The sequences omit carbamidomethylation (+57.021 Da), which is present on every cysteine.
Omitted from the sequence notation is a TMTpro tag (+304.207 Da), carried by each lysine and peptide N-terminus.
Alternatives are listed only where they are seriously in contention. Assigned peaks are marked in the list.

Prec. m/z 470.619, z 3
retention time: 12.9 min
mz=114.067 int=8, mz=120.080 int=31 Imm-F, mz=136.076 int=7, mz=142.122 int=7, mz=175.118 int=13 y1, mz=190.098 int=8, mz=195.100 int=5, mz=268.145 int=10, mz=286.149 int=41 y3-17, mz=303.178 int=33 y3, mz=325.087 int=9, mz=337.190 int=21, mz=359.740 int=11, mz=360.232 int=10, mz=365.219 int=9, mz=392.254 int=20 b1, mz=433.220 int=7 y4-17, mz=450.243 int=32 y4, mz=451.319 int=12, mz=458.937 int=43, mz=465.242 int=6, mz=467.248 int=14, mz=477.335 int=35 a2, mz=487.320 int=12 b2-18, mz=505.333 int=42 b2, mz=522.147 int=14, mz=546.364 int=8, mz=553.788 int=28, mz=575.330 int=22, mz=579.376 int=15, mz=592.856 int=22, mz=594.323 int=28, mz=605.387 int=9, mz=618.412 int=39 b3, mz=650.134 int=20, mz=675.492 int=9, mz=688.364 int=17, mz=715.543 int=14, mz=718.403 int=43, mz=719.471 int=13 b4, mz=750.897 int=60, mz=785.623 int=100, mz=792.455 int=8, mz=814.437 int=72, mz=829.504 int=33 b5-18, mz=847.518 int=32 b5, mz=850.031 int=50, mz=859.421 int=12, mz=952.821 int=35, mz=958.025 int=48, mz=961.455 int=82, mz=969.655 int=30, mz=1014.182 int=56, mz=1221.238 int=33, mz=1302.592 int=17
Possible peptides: {"SILTQIFGAR": "99%"}
Molecular formula: C58[13C]7H109N15[15N]2O17; Calculated monoisotopic mass: 1408.8363 Da; Cleavages seen: 8 of 9; Organism: Homo sapiens; Neutral mass: 1408.835 Da; Order not shown by the fragments: G8-A9

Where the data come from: Sample species: Homo sapiens. Recorded for this sample: run type: fraction series; material: spinal cord tissue; extract: high-pH reversed-phase peptide fraction; fraction: 49. The digestion used trypsin. For these measurements the instrument was Orbitrap Astral and fragmentation was done by HCD.